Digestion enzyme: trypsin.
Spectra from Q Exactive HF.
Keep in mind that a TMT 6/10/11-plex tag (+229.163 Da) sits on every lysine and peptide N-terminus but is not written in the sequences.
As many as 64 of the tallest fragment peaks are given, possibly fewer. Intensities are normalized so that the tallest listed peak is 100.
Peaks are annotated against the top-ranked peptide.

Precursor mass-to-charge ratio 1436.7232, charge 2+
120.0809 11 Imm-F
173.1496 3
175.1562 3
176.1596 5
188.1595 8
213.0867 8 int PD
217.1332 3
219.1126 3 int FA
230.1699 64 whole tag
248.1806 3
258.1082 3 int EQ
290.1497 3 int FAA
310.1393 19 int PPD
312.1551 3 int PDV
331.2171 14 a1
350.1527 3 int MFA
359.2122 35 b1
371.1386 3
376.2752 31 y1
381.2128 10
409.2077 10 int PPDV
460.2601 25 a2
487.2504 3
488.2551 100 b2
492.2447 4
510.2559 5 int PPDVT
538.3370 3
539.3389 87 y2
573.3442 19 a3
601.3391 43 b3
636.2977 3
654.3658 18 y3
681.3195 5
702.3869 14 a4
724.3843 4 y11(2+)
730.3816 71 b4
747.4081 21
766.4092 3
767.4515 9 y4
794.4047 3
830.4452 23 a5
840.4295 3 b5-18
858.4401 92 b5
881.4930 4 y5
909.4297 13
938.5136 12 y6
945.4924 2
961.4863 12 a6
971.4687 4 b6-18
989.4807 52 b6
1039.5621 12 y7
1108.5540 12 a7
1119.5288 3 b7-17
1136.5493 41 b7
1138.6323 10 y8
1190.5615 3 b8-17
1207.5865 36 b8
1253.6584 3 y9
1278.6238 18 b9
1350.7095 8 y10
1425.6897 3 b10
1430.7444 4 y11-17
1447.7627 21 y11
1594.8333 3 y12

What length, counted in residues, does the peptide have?
Length: 21 residues.

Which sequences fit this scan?
EEIEQMFAAFPPDVTGNLDYK
Estimated probability: 99%

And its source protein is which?
Myosin light chain 2 (MYL2, A0A3Q2HCS5), residues 118 to 138.

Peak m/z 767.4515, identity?
m/z 767.4515 represents y4, namely the last 4 residues (LDYK), charge 1+.